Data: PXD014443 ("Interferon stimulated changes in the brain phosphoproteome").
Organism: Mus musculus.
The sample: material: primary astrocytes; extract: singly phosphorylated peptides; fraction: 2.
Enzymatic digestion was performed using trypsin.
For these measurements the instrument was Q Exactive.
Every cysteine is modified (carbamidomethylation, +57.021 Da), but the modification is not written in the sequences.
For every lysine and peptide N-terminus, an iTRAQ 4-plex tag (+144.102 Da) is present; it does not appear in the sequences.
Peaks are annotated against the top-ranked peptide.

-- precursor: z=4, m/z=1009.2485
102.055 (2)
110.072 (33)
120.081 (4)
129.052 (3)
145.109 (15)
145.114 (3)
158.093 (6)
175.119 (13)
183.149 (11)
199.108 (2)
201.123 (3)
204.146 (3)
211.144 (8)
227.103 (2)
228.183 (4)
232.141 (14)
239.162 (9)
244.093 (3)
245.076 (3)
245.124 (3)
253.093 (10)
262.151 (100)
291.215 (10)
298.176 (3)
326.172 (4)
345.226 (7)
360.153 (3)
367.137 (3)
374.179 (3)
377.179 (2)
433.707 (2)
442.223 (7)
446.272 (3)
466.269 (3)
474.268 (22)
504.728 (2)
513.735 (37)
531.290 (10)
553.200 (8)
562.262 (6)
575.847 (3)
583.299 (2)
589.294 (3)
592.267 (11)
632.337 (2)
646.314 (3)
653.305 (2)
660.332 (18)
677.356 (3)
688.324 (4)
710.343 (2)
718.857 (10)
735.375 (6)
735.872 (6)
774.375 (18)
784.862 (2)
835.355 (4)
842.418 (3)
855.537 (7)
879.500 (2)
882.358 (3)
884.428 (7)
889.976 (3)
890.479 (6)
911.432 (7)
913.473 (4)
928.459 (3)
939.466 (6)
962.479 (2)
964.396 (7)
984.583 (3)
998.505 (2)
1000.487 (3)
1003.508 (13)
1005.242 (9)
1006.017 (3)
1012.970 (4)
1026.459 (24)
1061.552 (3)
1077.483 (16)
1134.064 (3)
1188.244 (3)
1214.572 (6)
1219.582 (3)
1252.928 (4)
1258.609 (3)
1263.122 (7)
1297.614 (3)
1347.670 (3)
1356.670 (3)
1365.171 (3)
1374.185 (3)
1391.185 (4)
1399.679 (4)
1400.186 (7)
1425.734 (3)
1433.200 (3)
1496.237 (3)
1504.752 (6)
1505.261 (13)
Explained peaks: 175.12 is y1 +R, 262.15 is y2 +S, 377.18 is y3 +D, 592.27 is y5 +SQ, 835.36 is y7 +NE, 964.40 is y8 +E, 1077.48 is y9 +L, 718.86 is y11++ +SK, 884.43 is y14++ +MAE, 1012.97 is y16++ +EQ, 1263.12 is y19++ +VKE, 842.42 is y19+++, 1399.68 is y22++ +SSV, 1504.75 is y24++ +PL, 1003.51 is y24+++, 232.14 is b1 +S, 345.23 is b2 +L, 474.27 is b3 +E, 531.29 is b4 +G, 660.33 is b5 +E, 774.38 is b6 +N, 911.43 is b7 +H, 1026.46 is b8 +D, 513.74 is b8++, 562.26 is b9++ +P, 1134.06 is b18++, 158.09 is y1-NH3, 245.12 is y2-NH3, 360.15 is y3-NH3, 710.34 is y11-NH3++, 1347.67 is y21-NH3++, 1391.19 is y22-NH3++, 1496.24 is y24-NH3++, 504.73 is b8-H2O++, 1219.58 is b10-NH3, 204.15 is a1, 446.27 is a3, 632.34 is a5, 183.15 is int PL-CO, 201.12 is int LS, 211.14 is int PL, 244.09 is int EN, 253.09 is int HD, 298.18 is int PLS, 326.17 is int DPL, 367.14 is int NHD, 102.06 is immonium E, 110.07 is immonium H, 145.11 is tag ion, 1400.19 is y22++ M+1, 1505.26 is y24++ M+1
Putative peptide: SLEGENHDPLSSVVKEEQMAESKLENESQDSR (firm, 99%)
Formula: C158[13C]9H273N46[15N]3O64S; Theoretical neutral mass: 4032.9548 Da; Cleavages seen: 21 of 31; Source protein: Nestin (Nes, Q6P5H2); Position in protein: 977-1008; Precursor neutral mass: 4032.965 Da; Order taken from the database: S11-V13, V14-E16, E17-Q18, M19-E21, S22-K23, N26-E27, S28-Q29